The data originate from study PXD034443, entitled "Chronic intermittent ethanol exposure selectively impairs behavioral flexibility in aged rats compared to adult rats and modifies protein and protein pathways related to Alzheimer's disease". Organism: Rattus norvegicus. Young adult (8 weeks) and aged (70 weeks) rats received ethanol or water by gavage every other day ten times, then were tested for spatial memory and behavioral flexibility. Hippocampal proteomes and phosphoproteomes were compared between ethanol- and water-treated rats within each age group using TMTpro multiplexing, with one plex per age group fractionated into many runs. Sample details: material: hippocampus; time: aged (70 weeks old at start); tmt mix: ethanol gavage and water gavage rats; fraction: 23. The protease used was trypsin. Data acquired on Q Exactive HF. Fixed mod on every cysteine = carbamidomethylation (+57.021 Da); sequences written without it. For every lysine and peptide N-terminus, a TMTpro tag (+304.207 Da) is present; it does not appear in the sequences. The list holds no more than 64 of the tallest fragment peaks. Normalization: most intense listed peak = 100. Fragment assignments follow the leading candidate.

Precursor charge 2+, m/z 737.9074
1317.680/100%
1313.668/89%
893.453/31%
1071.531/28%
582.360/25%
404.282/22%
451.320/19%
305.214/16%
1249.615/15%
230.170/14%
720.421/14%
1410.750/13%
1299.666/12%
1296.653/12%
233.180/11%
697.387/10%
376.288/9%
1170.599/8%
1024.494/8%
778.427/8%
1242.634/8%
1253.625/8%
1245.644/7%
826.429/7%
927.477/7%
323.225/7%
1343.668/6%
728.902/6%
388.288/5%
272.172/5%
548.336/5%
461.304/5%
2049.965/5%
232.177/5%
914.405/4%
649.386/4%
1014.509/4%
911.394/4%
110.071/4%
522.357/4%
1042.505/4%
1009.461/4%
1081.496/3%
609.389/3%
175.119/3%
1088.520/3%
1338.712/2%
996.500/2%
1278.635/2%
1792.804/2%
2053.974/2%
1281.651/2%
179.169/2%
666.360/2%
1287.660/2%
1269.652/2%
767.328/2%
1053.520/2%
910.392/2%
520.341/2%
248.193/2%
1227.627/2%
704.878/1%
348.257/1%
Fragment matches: 893.45 b6 | 1071.53 y7 | 582.36 y2 | 404.28 b1 | 451.32 y1 | 305.21 tag ion | 697.39 y3 | 376.29 a1 | 1024.49 b7 | 778.43 b5 | 826.43 y4 | 927.48 y5 | 728.90 precursor-H2O(2+) | 548.34 b3 | 461.30 b2 | 649.39 b4 | 1014.51 y6 | 996.50 y6-H2O | 1053.52 y7-H2O | 520.34 a3
Possible peptides:
* VGSTEN[Deamidated]MK: near certain
Formula: C50[13C]14H109N11[15N]4O21S; Calculated monoisotopic mass: 1473.7994 Da; Intensity explained: 35%; Backbone bonds with an ion: 7 of 7; From protein: Microtubule-associated protein 4 (Map4, Q5M7W5); Location: 913-920; Species: Rattus norvegicus; Neutral mass: 1473.800 Da; Order not shown by the fragments: none